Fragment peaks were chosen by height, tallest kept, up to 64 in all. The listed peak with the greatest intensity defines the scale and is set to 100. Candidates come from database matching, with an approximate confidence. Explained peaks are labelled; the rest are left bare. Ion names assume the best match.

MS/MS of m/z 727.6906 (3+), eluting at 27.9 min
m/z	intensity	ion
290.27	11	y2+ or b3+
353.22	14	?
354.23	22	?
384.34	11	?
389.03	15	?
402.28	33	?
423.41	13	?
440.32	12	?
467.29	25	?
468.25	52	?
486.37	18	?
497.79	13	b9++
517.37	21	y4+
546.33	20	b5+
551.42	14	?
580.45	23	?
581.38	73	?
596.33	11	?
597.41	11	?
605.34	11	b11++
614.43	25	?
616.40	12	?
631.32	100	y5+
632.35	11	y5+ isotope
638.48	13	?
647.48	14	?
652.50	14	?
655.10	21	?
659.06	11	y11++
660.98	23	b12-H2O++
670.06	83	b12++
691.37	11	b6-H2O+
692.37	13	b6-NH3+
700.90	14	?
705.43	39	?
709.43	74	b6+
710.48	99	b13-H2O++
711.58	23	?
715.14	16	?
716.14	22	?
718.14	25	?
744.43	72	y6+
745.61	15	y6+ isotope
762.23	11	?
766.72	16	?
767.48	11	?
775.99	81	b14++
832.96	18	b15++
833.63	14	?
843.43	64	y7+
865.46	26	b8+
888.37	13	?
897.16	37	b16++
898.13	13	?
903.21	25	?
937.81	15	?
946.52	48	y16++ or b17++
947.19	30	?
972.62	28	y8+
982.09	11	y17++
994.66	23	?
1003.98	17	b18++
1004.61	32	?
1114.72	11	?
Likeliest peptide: AM(+15.99)AKQYGVESQEVLNQVDR
Estimated probability: 99%
PTMs: oxidation on M2; Monoisotopic mass: 2180.0532 Da; Mass error: -1.5 ppm; Intensity explained: 53%; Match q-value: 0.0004; From protein: Protein YukE (yukE, C0SP85); Location: 14-32; Protein's organism: Bacillus subtilis; Order not fixed by the main ion series: A1-M2, A3-Q5, G7-V8, S10-Q11, V17-D18

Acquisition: This one is from Bacillus subtilis subsp. subtilis str. 168. Sample details: strain: 168 trp+; material: cells (intracellular proteins); extract: Arg-C digest; method: LTQ Orbitrap Elite, CID. Frag. method: CID. Expect fragment mass errors of up to 0.5 m/z.